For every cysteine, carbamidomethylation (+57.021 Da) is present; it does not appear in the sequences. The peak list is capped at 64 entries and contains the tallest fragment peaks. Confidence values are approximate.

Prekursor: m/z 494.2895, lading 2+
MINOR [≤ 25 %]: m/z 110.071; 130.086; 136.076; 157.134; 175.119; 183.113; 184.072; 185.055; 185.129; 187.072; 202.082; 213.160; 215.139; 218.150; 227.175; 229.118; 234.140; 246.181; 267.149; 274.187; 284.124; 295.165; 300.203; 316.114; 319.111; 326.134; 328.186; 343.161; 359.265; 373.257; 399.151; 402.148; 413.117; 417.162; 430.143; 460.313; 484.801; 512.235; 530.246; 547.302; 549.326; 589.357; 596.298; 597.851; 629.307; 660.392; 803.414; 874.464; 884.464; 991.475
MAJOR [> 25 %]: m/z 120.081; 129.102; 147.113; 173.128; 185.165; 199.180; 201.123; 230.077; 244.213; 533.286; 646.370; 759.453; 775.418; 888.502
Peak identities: {"y1": 147.11, "y2": 246.18, "y3": 359.27, "y4": 460.31, "y5": 589.36, "y6": 660.39, "y7": 775.42, "y8": 888.50, "b2": 213.16, "b3": 328.19, "b6": 629.31, "y1-H2O": 129.10, "y1-NH3": 130.09, "a2": 185.17, "internal DAE": 316.11, "internal DAET": 417.16}
Leading candidate: VLDAETLVK, 99%
Mods: none
Calculated monoisotopic mass: 986.5648 Da
Matched intensity: 32%
Cleavages seen: 8 of 8
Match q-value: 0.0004
Observed mass: 986.564 Da

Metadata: organism=Entamoeba histolytica HM-1:IMSS. The sample: strain: HM-1:IMSS; material: trophozoites; genotype: HA-EhRacM overexpression; treatment: DSP crosslinking; medium: BIS medium; extract: anti-HA co-immunoprecipitation eluate. Cleavage enzyme: trypsin. The instrument in this experiment was Orbitrap Fusion Lumos.